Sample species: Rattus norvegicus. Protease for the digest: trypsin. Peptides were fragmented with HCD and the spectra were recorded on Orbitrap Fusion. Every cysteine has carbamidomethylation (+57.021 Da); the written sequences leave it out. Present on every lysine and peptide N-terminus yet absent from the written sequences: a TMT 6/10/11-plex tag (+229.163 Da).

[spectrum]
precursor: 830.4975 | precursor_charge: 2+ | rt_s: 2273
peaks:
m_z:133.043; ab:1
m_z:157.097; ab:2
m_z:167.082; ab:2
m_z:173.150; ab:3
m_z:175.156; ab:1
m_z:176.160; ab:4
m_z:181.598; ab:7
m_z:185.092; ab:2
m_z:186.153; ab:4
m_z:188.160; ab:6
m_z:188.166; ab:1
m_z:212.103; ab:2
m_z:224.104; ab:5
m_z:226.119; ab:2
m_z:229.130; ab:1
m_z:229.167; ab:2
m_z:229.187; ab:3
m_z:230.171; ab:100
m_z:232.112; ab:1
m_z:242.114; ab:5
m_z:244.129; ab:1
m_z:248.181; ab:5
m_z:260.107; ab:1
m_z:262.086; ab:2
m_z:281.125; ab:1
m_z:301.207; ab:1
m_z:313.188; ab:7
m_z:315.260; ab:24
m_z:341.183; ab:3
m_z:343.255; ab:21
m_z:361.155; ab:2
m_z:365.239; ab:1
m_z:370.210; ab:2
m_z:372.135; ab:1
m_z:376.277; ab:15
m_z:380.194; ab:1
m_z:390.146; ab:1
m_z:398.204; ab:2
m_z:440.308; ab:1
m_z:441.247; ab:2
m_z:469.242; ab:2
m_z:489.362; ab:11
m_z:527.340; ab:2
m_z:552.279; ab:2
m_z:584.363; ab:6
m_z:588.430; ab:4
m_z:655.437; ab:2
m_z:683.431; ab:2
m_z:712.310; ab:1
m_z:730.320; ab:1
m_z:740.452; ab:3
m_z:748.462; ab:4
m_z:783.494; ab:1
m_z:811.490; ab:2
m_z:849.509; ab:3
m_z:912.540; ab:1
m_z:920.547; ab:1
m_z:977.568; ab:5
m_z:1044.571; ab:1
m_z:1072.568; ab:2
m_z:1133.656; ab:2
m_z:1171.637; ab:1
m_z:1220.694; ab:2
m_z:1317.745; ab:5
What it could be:
- LPSGVGATCVLK | 99%
Molecular formula: C68[13C]8H132N16[15N]2O20S | Monoisotopic mass: 1658.9795 Da | Error: +0.6 ppm | Bond coverage: 11 of 11 | Protein: ATP-binding cassette sub-family A member 2 (Abca2, Q9ESR9) | Taxon: Rattus norvegicus | Neutral mass: 1658.980 Da | Residues the ladder does not order: none
Fragment assignments:
ion	m/z
immonium C(cam)	133.043
PSG-H2O internal	224.104
SGV-H2O internal	226.119
tag ion	230.171
PSG internal	242.114
SGV internal	244.129
a1	315.260
PSGV internal	341.183
b1	343.255
TCV internal	361.155
y1	376.277
GATC internal	390.146
PSGVG internal	398.204
b2	440.308
PSGVGA internal	469.242
y2	489.362
b3	527.340
b4	584.363
y3	588.430
a5	655.437
b5	683.431
b6	740.452
y4	748.462
a7	783.494
b7	811.490
y5	849.509
b8	912.540
y6	920.547
y7	977.568
a9	1044.571
b9	1072.568
y9	1133.656
b10	1171.637
y10	1220.694
y11	1317.745